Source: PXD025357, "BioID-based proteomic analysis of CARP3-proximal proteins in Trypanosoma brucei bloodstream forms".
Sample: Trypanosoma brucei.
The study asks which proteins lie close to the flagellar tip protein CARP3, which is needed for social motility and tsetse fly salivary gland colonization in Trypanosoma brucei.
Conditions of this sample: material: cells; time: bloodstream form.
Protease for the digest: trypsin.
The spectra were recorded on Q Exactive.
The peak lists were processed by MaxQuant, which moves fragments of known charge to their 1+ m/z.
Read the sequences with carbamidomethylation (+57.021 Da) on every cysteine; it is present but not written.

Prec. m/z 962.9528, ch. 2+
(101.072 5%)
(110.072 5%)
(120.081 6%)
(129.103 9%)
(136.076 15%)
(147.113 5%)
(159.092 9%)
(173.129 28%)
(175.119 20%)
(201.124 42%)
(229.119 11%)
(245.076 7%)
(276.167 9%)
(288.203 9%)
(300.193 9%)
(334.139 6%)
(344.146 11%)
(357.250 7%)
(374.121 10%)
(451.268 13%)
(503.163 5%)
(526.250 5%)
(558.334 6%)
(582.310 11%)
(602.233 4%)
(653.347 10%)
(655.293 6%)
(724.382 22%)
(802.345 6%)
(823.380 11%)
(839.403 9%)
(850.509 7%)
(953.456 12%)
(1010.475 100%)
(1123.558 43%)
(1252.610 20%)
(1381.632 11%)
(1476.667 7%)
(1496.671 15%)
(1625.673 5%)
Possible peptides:
- SIVEDEEIGNDAAMYIR (99%)
Formula: C81H129N21O31S
Matched intensity: 82%
Bond coverage: 15 of 16
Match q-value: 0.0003
Organism: Trypanosoma brucei
Order not fixed by the main ion series: S1-I2
Explained peaks: y9 (1010.475), y10 (1123.558), b2 (201.124), a2 (173.129), y6 (724.382), y1 (175.119), y11 (1252.610), Y immonium (136.076), y13 (1496.671), y3 (451.268), y8 (953.456), internal-VED (344.146), internal-VE (229.119), y4 (582.310), y12 (1381.632), internal-EDE (374.121), y5 (653.347), b3 (300.193), y7 (839.403), y2 (288.203), internal-ED (245.076), b7 (802.345), b6-H2O (655.293), internal-EDEE (503.163), b5-H2O (526.250)